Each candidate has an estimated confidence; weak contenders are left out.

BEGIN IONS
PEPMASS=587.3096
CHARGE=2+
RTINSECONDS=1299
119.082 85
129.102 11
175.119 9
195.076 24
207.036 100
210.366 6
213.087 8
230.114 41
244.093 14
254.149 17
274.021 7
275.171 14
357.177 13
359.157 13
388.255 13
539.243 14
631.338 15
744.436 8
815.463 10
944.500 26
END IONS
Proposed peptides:
- TQEALNELQK, 99%
Formula: C49H84N14O19; Monoisotopic mass: 1172.6037 Da; Error: +0.8 ppm; Backbone bonds with an ion: 5 of 9; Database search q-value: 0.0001; Species: Pyrococcus furiosus; Precursor neutral mass: 1172.605 Da; Order taken from the database: T1-Q2, A4-L5, N6-E7, Q9-K10
Identified fragments:
| m/z | ion |
|---|---|
| 275.171 | y2 |
| 388.255 | y3 |
| 631.338 | y5 |
| 815.463 | y7 |
| 944.500 | y8 |
| 230.114 | b2 |
| 359.157 | b3 |
| 129.102 | y1-H2O |
| 213.087 | b2-NH3 |
| 357.177 | int(LNE) |

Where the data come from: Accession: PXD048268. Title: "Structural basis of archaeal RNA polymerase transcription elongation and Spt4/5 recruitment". Sample organism: Pyrococcus furiosus. Recorded for this sample: material: His-tag affinity eluate from cell lysate; genotype: His-tagged rpoD (RNA polymerase subunit D); treatment: pulldown bait: His-tagged RNA polymerase; time: 12 hours growth; medium: half-strength SME with yeast extract, peptone, pyruvate; setting: 95 °C, anaerobic. The proteins were cleaved with trypsin. Instrument used: Q Exactive HF.